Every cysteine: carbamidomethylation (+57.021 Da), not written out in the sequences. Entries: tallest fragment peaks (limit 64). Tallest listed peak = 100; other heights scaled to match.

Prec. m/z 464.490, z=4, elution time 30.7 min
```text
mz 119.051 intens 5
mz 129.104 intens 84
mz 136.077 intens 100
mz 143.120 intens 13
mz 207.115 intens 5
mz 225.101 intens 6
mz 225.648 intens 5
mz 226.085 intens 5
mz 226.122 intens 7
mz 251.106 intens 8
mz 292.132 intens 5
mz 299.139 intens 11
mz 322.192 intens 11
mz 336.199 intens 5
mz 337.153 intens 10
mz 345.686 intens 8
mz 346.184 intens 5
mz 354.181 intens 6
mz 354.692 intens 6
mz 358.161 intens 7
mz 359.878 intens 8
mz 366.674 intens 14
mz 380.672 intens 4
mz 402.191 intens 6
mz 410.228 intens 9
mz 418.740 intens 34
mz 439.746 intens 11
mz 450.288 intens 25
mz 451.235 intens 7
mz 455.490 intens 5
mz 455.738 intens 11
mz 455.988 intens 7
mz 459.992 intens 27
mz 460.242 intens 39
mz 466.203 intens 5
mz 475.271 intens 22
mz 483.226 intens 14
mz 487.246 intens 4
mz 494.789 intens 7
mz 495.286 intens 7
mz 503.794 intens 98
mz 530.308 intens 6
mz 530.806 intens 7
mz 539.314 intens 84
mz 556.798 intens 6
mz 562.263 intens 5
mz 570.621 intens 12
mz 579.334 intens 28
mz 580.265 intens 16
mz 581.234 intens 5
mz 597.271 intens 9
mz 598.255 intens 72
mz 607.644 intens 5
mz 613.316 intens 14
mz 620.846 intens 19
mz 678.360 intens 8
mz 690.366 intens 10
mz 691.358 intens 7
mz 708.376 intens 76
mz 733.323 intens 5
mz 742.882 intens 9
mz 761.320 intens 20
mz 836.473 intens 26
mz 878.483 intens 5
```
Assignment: QNKEDYAGLKEEFRK
Reliability: confident
PTMs: none
Elemental formula: C81H127N23O27
Share of listed intensity explained: 79%
Observed mass: 1853.931 Da
Residues the ladder does not order: Q1-K3, G8-L9, F13-K15
Peaks accounted for:
ion	m/z
y1-H2O	129.104
Imm-Y	136.077
b2-H2O	225.101
y3++	225.648
b2-NH3	226.085
int YAG	292.132
b5-H2O++	299.139
y8+++	336.199
y5-H2O++	345.686
b3-NH3	354.181
y5++	354.692
y9+++	359.878
b6-H2O++	380.672
y6-NH3++	410.228
y6++	418.740
y3	450.288
prec-H2O++++	459.992
prec-NH3++++	460.242
b4-NH3	483.226
y8-H2O++	494.789
y8-H2O++ isotope	495.286
y8++	503.794
y9-H2O++	530.308
y9-H2O++ isotope	530.806
y9++	539.314
y4	579.334
b5-H2O	597.271
b5-NH3	598.255
y10++	620.846
y11++	678.360
y5-H2O	690.366
y5	708.376
y12++	742.882
b6-NH3	761.320
y6	836.473

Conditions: Species of origin: Homo sapiens. Fragmentation used: HCD.